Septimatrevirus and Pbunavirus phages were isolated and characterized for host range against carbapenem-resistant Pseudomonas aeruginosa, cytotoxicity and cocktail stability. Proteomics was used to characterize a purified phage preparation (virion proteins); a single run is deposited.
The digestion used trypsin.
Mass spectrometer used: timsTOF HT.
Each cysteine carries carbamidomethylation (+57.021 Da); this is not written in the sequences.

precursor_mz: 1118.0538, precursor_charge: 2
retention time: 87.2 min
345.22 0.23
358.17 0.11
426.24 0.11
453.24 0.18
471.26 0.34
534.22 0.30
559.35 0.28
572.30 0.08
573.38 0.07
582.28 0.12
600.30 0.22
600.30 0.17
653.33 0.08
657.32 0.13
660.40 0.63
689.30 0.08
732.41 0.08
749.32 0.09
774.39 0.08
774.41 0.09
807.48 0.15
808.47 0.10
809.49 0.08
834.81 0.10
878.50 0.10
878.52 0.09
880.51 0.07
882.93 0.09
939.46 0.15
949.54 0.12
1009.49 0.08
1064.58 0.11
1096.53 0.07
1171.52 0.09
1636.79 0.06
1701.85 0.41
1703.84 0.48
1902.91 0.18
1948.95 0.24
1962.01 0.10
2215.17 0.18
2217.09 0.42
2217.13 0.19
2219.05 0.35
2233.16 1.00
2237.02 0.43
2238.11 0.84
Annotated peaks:
345.22 → y3+
559.35 → y5+
660.40 → y6+
807.48 → y7+
878.52 → y8+
949.54 → y9+
1064.58 → y10+
882.93 → y17++
939.46 → y18++
1948.95 → y19+
358.17 → b5+
471.26 → b6+
600.30 → b7+
657.32 → b8+
1171.52 → b13+
453.24 → b6-H2O+
582.28 → b7-H2O+
572.30 → a7+
Hits:
1. GSAAALEGGDDNLDAAFTTLGLR (confident, 99%)
Molecular formula: C94H151N27O36
Bond coverage: 12 of 22
Observed mass: 2234.093 Da